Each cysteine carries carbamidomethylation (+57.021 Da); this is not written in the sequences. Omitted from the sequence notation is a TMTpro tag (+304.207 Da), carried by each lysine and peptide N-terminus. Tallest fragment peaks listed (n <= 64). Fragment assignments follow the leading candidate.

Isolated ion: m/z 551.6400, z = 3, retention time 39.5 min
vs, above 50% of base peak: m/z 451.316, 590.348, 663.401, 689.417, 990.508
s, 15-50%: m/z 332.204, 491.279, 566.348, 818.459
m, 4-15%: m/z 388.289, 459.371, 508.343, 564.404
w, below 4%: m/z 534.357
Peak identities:
451.316  y1 +K
566.348  y2 +D
663.401  y3 +P
332.204  y3++
491.279  b2 +GE
590.348  b3 +V
689.417  b4 +V
818.459  b5 +E
990.508  b7 +GD
Candidates: {"GEVVEGDPDK": "high, 99%"}
PTMs: only the fixed ones; Elemental formula: C59[13C]14H119N13[15N]4O25; Monoisotopic mass: 1651.8914 Da; Mass error: +4.1 ppm; Cleavages seen: 7 of 9; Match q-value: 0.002; Protein match: Mitochondrial import inner membrane translocase subunit TIM44 (TIMM44, O43615); Position in protein: 406-415; Measured neutral mass: 1651.898 Da; Order not fixed by the main ion series: G1-E2, G6-D7

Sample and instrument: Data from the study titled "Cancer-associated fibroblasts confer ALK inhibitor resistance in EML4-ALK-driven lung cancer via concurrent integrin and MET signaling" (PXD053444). The biological material was derived from Homo sapiens. The study asks how cancer-associated fibroblasts make EML4-ALK-driven non-small cell lung cancer cells resistant to ALK kinase inhibitors. Cell-type-specific labelling with amino acid precursors (CTAP) was combined with TMTpro 16-plex expression proteomics to compare cancer cells in monoculture and in coculture with fibroblasts, treated with vehicle (DMSO) or an ALK inhibitor, with 4 replicates each. All runs here are high-pH fractions of one multiplexed pool. The sample: run type: fraction series; extract: whole proteome (no phospho-enrichment); tmt channels: vehicle (DMSO) or ALK inhibitor (AL1), monoculture or coculture with fibroblasts, 4 replicates each; fraction: 04. The peptides result from digestion with trypsin. Spectrometer: Q Exactive.